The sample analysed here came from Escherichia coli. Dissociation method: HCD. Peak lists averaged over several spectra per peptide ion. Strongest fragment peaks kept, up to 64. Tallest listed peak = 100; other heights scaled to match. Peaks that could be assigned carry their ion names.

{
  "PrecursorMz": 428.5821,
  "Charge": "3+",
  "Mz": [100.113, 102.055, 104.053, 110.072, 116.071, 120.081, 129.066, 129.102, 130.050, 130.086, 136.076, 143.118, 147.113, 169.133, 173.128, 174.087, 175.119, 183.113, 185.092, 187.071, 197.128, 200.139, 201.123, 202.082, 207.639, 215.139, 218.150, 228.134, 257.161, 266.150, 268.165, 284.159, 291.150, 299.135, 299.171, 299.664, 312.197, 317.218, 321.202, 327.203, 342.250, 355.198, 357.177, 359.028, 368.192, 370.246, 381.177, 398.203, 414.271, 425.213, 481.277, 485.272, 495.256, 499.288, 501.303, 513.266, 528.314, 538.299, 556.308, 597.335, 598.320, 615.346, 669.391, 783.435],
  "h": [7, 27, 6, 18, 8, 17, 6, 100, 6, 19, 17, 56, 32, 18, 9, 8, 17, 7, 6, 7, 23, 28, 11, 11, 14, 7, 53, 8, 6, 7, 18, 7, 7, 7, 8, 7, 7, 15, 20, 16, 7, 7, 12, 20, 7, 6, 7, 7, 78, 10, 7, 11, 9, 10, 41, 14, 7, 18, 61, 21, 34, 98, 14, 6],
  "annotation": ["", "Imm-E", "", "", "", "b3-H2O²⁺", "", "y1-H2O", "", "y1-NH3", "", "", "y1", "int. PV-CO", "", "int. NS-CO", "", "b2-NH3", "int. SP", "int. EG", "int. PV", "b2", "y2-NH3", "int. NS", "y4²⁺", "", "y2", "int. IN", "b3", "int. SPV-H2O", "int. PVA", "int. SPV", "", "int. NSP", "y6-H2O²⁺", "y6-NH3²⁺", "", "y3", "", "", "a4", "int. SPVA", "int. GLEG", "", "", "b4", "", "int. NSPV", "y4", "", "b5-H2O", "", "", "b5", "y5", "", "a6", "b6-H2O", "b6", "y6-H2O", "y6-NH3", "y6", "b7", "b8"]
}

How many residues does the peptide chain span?
Its length is 13 residues.

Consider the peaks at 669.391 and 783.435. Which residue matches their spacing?
gap=114.044; residue=asparagine (N); residue mass=114.043

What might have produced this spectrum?
AKGLEGINSPVAK, 99%

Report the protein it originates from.
Aspartate--tRNA ligase (aspS, P21889), residues 358 to 370.

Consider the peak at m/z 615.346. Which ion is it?
The ion y6 accounts for m/z 615.346: the last 6 residues (NSPVAK), charge 1+.

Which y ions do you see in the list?
y1, y2, y3, y4, y5 and y6.

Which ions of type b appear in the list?
b2, b3, b4, b5, b6, b7 and b8.